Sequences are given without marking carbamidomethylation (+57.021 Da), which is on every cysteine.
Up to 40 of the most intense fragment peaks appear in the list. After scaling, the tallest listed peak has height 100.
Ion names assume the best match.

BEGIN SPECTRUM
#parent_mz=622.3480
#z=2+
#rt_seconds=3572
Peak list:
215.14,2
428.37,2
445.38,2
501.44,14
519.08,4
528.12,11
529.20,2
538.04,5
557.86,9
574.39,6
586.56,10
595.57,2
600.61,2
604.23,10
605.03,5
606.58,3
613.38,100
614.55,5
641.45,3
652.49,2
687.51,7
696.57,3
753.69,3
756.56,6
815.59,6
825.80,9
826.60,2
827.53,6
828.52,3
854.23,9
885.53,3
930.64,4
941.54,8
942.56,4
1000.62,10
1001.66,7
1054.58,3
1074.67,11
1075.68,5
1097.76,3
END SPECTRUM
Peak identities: 215.14 is a2; 428.37 is y4-NH3; 445.38 is y4; 501.44 is y9++; 557.86 is y10++; 574.39 is y5; 613.38 is p-H2O++; 652.49 is b6-H2O; 687.51 is y6; 815.59 is y7; 930.64 is y8
Interpretation: EIADKIEQGIK - 99%
Molecular formula: C54H94N14O19
Precursor mass error: -0.4 ppm
Backbone bonds with an ion: 7 of 10
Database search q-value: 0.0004
Organism: Staphylococcus aureus
Precursor neutral mass: 1242.681 Da
Order not shown by the fragments: Q8-K11

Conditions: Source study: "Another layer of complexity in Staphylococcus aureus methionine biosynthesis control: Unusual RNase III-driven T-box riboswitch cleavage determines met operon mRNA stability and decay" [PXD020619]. The sample was obtained from Staphylococcus aureus subsp. aureus str. Newman. Cleaved with trypsin. Precursor fragmentation: CID. Fragments were measured at unit resolution, so match them within 0.5 m/z.